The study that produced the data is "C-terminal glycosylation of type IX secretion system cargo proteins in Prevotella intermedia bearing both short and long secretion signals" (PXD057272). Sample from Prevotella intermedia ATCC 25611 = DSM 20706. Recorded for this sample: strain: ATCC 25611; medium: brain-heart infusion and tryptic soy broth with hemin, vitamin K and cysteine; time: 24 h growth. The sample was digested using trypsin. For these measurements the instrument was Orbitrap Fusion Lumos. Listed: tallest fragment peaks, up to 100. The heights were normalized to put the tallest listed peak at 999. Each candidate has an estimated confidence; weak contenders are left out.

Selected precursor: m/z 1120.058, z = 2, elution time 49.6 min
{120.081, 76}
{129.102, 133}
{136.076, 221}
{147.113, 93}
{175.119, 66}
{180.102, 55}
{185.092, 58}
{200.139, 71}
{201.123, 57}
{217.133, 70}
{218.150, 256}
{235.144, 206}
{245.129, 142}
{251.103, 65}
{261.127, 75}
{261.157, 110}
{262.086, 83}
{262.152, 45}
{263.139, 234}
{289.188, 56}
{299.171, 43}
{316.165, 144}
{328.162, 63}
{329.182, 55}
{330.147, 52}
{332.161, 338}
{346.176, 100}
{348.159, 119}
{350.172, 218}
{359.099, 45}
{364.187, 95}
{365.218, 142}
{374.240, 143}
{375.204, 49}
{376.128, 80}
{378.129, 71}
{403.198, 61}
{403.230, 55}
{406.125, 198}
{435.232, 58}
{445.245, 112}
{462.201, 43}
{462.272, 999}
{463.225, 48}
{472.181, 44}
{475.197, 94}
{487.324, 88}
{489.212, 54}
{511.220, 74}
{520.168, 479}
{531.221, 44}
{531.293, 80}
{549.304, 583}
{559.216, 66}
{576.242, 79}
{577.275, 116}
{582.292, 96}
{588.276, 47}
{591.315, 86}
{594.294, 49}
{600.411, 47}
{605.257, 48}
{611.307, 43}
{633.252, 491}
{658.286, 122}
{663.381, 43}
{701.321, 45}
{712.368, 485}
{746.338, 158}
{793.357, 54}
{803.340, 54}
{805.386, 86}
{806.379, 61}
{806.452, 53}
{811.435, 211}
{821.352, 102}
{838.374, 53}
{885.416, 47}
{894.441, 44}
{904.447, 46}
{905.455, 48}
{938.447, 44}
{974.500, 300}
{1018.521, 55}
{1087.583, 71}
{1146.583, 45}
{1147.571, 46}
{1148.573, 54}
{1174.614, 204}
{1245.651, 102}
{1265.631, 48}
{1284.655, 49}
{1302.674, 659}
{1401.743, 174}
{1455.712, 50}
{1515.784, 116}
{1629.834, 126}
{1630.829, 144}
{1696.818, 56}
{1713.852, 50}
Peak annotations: 120.08 Imm-F, 129.10 y1-H2O+, 136.08 Imm-Y, 147.11 y1+, 185.09 internal SP, 200.14 y2-H2O+, 201.12 y2-NH3+, 218.15 y2+, 235.14 a2+, 245.13 b2-H2O+, 251.10 internal YS, 261.13 internal LM(ox), 262.09 internal M(ox)N, 263.14 b2+, 316.17 internal PFA, 328.16 internal NNV, 329.18 internal GASI, 330.15 internal SLM(ox)-H2O, 332.16 b3-H2O+, 346.18 internal YSL-H2O, 348.16 internal SLM(ox), 350.17 b3+, 364.19 internal YSL, 365.22 y3+, 376.13 internal M(ox)NN, 403.20 internal SPFA, 445.25 b4-H2O+, 462.20 internal SLM(ox)N, 462.27 y4+, 475.20 internal M(ox)NNV, 489.21 internal LM(ox)NN, 511.22 internal YSLM(ox), 531.29 y5-H2O+, 549.30 y5+, 712.37 y6+, 811.44 y7+, 821.35 b7-NH3+, 838.37 b7+, 974.50 y8+, 1087.58 y9+, 1174.61 y10+, 1245.65 y11+, 1265.63 b12+, 1284.66 y12-H2O+, 1302.67 y12+, 1401.74 y13+, 1515.78 y14+, 1629.83 y15+, 1630.83 y15+ iso1, 1713.85 b16-CH4SO+
Top candidate: VYSLM(ox)NNVGASIYVYSPFAK (99%)
Mods: oxidation on M5
Molecular formula: C104H155N23O30S
Measured neutral mass: 2238.101 Da